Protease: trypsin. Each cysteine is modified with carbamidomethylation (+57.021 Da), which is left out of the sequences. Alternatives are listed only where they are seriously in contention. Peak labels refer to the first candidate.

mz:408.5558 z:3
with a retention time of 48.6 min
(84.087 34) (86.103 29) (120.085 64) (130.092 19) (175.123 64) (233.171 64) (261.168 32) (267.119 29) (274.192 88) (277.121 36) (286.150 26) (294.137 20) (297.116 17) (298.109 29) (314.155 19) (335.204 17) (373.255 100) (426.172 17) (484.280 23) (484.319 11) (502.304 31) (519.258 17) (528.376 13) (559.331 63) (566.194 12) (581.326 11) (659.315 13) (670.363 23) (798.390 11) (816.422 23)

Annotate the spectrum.
175.123 is y1, 274.192 is y2, 373.255 is y3, 502.304 is y4, 559.331 is y5, 816.422 is y7, 261.168 is b2, 484.280 is y4-H2O, 670.363 is y6-NH3, 335.204 is y6-H2O^2, 519.258 is b4-H2O, 233.171 is a2, 277.121 is FE internal, 120.085 is imm F

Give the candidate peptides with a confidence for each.
1. IFFEQGEVVR [0.99]